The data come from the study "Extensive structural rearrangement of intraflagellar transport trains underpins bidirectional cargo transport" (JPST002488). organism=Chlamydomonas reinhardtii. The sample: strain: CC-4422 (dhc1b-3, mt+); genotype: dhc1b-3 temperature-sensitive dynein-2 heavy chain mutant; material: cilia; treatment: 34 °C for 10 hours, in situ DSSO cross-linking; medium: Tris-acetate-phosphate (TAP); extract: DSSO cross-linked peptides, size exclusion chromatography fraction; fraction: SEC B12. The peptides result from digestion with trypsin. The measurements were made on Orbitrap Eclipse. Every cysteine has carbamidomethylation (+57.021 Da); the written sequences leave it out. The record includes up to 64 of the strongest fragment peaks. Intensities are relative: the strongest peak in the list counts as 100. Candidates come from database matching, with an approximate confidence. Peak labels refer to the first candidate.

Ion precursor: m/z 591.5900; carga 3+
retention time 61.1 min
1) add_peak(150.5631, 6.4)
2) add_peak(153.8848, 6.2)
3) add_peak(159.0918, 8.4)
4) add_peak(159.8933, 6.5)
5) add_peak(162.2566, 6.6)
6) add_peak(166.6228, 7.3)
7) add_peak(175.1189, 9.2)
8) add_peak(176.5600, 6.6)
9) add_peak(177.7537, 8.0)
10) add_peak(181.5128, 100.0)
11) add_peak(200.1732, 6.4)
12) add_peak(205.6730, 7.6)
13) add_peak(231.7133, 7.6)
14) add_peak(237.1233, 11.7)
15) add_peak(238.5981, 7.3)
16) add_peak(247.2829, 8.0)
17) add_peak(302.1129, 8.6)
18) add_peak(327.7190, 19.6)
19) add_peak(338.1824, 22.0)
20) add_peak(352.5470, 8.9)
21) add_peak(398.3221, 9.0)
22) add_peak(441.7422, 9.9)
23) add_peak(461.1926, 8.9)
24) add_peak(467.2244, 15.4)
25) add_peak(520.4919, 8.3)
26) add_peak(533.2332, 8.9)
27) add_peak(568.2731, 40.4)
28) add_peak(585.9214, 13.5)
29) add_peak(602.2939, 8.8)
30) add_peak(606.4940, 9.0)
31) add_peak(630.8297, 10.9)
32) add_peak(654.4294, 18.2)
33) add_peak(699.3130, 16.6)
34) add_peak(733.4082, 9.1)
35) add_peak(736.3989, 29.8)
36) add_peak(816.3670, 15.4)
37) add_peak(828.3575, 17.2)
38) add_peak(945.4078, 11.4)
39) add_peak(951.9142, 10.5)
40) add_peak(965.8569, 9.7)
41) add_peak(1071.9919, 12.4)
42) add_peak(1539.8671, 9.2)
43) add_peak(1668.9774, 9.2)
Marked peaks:
y1 +R: 175.12
y2 +Y: 338.18
y3 +E: 467.22
y4 +T: 568.27
y5 +M: 699.31
y6 +E: 828.36
b6: 816.37
b7 +E: 945.41
a2: 237.12
parent-NH3+++: 585.92
imm. W: 159.09
Rank 1: TYDHLWEEMTEYR (very strong, 99%)
Chemical formula: C79H109N19O26S | Calculated mass: 1771.7512 Da | Precursor error: -1.7 ppm | Explained intensity: 31% | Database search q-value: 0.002 | Neutral mass: 1771.748 Da | Order taken from the database: T1-W6